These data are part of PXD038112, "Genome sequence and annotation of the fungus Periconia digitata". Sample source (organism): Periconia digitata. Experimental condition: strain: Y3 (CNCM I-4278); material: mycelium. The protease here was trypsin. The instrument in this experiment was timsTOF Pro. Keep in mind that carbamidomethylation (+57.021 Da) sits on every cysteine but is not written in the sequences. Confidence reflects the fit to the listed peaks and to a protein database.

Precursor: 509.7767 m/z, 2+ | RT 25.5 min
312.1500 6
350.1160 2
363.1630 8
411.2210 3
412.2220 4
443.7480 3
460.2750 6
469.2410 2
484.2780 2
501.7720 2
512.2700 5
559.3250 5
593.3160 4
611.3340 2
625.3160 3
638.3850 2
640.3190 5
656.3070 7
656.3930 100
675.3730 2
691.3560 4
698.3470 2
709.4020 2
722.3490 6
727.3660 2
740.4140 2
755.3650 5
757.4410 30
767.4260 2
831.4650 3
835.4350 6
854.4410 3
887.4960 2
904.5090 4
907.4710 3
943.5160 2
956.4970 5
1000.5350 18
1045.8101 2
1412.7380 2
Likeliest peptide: GGFTPVDVVK
How sure: strong
Modifications: none
Formula: C47H75N11O14
Monoisotopic mass: 1017.5495 Da
Mass error: -10.4 ppm
Bond coverage: 4 of 9
From protein: Mitochondrial phosphate carrier protein (PDIGIT_LOCUS9679, A0A9W4XT27)
Location: 52-61
Taxon: Periconia digitata
Observed mass: 1017.539 Da
Specificity: one end was not made by the enzyme
Order taken from the database: P5-V6, D7-K10
Labelled peaks:
312.1500 6 ?
350.1160 2 ?
363.1630 8 b4
411.2210 3 PVDV internal
412.2220 4 ?
443.7480 3 y8-H2O^2
460.2750 6 y4
469.2410 2 ?
484.2780 2 ?
501.7720 2 ?
512.2700 5 ?
559.3250 5 ?
593.3160 4 ?
611.3340 2 ?
625.3160 3 ?
638.3850 2 y6-H2O
640.3190 5 ?
656.3070 7 ?
656.3930 100 y6
675.3730 2 ?
691.3560 4 ?
698.3470 2 ?
709.4020 2 ?
722.3490 6 ?
727.3660 2 ?
740.4140 2 y7-NH3
755.3650 5 b8-H2O
757.4410 30 y7
767.4260 2 ?
831.4650 3 ?
835.4350 6 ?
854.4410 3 b9-H2O
887.4960 2 ?
904.5090 4 y8
907.4710 3 ?
943.5160 2 y9-H2O
956.4970 5 ?
1000.5350 18 ?
1045.8101 2 ?
1412.7380 2 ?